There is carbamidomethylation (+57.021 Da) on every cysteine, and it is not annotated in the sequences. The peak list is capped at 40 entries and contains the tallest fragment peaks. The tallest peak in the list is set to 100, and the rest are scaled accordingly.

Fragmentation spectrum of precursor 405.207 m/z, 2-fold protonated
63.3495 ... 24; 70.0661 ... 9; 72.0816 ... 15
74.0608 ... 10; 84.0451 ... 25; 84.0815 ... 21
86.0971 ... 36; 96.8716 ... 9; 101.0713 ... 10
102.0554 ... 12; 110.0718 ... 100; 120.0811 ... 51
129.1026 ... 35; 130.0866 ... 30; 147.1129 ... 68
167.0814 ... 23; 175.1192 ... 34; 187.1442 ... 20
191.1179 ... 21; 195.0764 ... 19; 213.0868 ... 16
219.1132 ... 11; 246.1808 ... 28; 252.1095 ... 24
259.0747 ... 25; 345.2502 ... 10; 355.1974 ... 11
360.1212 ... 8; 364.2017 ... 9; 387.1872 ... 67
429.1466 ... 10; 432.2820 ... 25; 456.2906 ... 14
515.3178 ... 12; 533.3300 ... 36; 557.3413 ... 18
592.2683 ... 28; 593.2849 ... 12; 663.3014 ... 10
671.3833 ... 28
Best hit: EM[+15.9949]TSVVK
Confidence: 99%
Modifications: oxidation on M2; Theoretical neutral mass: 808.4001 Da; Matched intensity: 40%; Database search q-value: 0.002; Precursor neutral mass: 808.399 Da; Stretches of unproven order: E1-M2
Ions assigned: y1 at 147.1129, y2 at 246.1808, y3 at 345.2502, y4 at 432.2820, y5 at 533.3300, b6 at 663.3014, y1-H2O at 129.1026, y1-NH3 at 130.0866, y5-H2O at 515.3178, b2-CH4SO at 213.0868, b2-H2O at 259.0747, b3-H2O at 360.1212, a1 at 102.0554, imm V at 72.0816, imm T at 74.0608, imm E-H2O at 84.0451, imm K-NH3 at 84.0815

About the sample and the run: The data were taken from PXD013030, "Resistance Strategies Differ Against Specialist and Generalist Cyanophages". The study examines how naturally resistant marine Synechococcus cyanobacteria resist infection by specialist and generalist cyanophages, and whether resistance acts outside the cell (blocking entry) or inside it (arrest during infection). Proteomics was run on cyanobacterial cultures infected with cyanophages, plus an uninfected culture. Sample conditions: organism: Synechococcus; treatment: cyanophage infection. Digested with trypsin. The measurements used Q Exactive as the mass spectrometer and HCD for fragmentation.